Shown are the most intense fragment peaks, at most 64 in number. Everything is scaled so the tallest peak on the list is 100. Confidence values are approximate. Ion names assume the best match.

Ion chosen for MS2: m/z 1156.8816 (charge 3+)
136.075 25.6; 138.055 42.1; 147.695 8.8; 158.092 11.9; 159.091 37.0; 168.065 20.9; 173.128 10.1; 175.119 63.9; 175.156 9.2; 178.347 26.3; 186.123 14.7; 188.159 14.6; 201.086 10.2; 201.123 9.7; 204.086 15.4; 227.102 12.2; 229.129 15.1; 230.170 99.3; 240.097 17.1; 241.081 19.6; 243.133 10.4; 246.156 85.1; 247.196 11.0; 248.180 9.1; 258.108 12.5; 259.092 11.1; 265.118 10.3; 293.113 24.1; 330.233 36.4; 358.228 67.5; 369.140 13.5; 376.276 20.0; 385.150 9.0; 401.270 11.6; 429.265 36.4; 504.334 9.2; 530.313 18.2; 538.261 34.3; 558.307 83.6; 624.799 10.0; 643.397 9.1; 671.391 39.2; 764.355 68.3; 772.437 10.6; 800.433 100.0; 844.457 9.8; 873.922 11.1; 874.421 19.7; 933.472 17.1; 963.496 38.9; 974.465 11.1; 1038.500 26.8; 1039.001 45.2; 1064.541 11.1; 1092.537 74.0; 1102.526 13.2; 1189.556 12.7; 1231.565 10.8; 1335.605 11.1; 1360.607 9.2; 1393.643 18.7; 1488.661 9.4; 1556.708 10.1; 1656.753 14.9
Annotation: Imm-Y at 136.075, y1-NH3 at 158.092, Imm-W at 159.091, internal TV-CO at 173.128, y1 at 175.119, internal AE at 201.086, internal TV at 201.123, internal PE at 227.102, y2-NH3 at 229.129, whole tag at 230.170, internal QE-H2O at 240.097, internal EE-H2O at 241.081, internal EL at 243.133, y2 at 246.156, internal QE at 258.108, internal EE at 259.092, internal EY-CO at 265.118, internal EY at 293.113, a1 at 330.233, b1 at 358.228, a2 at 401.270, b2 at 429.265, a3 at 530.313, y4 at 538.261, b3 at 558.307, y10^2 at 624.799, a4 at 643.397, b4 at 671.391, y6 at 764.355, a5 at 772.437, b5 at 800.433, y14^2 at 873.922, y14^2 M+1 at 874.421, b6 at 963.496, y8-NH3 at 974.465, y17^2 at 1038.500, y17^2 M+1 at 1039.001, a7 at 1064.541, b7 at 1092.537, y9-NH3 at 1102.526, y10-NH3 at 1231.565, y11-NH3 at 1360.607, b9 at 1393.643, y12-NH3 at 1488.661
Best hit: [TMT6plex]-QAELEYEWDTVELQQEEQARPEYEAR
How sure: confident, 99%
Mods: a TMT 6/10/11-plex tag on the N-terminus
Formula: C148[13C]4H227N38[15N]O54
Theoretical neutral mass: 3467.6320 Da
Precursor mass error: -2.6 ppm
Share of listed intensity explained: 81%
Cleavages seen: 14 of 25
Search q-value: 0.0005
Protein match: Anoctamin-6 (ANO6, Q4KMQ2)
Location: 400-425
Precursor neutral mass: 3467.623 Da
Order not fixed by the main ion series: W8-D9, T10-E12, L13-E16, E17-R20, P21-E22, Y23-E24

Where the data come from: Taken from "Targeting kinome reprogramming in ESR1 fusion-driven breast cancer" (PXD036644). The study's record names Homo sapiens and Mus musculus. Experimental condition: material: patient-derived xenograft tumor; clinical group: ER-positive breast cancer; fraction: 04. The proteins were cleaved with trypsin. The spectra come from LTQ Orbitrap, and fragmentation was by HCD.